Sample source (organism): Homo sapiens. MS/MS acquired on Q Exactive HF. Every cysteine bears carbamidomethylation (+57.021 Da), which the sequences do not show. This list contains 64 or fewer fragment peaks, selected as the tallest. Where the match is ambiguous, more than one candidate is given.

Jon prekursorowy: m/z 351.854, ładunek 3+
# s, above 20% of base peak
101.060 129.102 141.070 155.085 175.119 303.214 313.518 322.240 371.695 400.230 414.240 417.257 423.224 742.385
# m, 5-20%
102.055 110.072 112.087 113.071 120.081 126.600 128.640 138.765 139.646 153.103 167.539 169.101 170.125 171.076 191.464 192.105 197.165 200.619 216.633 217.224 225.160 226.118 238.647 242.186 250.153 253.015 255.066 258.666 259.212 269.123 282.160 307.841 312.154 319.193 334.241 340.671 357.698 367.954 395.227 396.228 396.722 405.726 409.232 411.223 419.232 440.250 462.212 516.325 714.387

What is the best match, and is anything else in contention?
KLS[+79.9663]EVNKR (confident)

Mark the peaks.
{"y1": 175.119, "y3": 417.257, "y2": 303.214, "y7-H3PO4++": 414.240, "y3-NH3": 400.230, "Imm-R-NH3": 112.087, "b2": 242.186, "y6-H3PO4++": 357.698, "y4": 516.325, "y4++": 258.666, "y3-NH3++": 200.619, "b2-NH3": 225.160, "b4-H3PO4": 440.250, "p-H3PO4+++": 319.193, "y6-H3PO4": 714.387, "Imm-E": 102.055, "y4-NH3++": 250.153}

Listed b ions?
b2.